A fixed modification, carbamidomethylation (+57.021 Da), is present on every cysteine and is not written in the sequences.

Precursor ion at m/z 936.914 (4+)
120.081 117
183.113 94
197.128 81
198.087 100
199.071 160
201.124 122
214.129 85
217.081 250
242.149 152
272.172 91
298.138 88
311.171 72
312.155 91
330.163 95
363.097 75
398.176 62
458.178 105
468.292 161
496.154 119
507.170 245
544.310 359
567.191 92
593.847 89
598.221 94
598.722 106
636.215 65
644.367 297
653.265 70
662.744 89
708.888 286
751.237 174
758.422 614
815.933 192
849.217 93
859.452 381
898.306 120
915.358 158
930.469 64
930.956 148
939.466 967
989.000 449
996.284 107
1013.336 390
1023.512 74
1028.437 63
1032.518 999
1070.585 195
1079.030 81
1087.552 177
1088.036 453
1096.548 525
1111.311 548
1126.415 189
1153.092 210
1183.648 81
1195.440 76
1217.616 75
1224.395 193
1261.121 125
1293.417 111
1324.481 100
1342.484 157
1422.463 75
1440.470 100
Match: RGS(+79.97)DAS(+79.97)DFDISEIQSVCSDVETVPQTHRPVPR
Assignment confidence: confident
Monoisotopic mass: 3743.6288 Da
Share of listed intensity explained: 88%
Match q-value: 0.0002
Organism: Mus musculus
Identified fragments: 120.081 = Imm-F; 183.113 = int. IS-H2O; 197.128 = int. VP; 199.071 = int. SE-H2O; 201.124 = int. IS; 214.129 = b_2; 217.081 = int. SE; 242.149 = int. IQ; 272.172 = y_2; 312.155 = int. ISE-H2O; 330.163 = int. ISE; 363.097 = int. CSD; 398.176 = b_4-H3PO4; 468.292 = y_4; 496.154 = b_4; 507.170 = b_9-H3PO4²⁺; 544.310 = y_9²⁺; 567.191 = b_5; 593.847 = y_10²⁺; 636.215 = b_6-H3PO4; 644.367 = y_11²⁺; 708.888 = y_12²⁺; 751.237 = b_7-H3PO4; 758.422 = y_13²⁺; 815.933 = y_14²⁺; 849.217 = b_7; 859.452 = y_15²⁺; 898.306 = b_8-H3PO4; 930.469 = y_16-H2O²⁺; 930.956 = y_16-NH3²⁺; 939.466 = y_16²⁺; 989.000 = y_17²⁺; 996.284 = b_8; 1013.336 = b_9-H3PO4; 1023.512 = y_18-H2O²⁺; 1032.518 = y_18²⁺; 1070.585 = y_9-NH3; 1088.036 = y_19-NH3²⁺; 1096.548 = y_19²⁺; 1111.311 = b_9; 1126.415 = b_10-H3PO4; 1153.092 = y_20²⁺; 1217.616 = y_21²⁺; 1224.395 = b_10; 1261.121 = y_22²⁺; 1293.417 = b_11-H2O; 1342.484 = b_12-H3PO4; 1422.463 = b_12-H2O; 1440.470 = b_12

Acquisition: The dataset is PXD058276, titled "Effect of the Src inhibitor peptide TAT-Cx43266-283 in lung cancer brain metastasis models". organism=Mus musculus. Peptides were produced with trypsin as the protease. What were the spectra measured on? Q Exactive.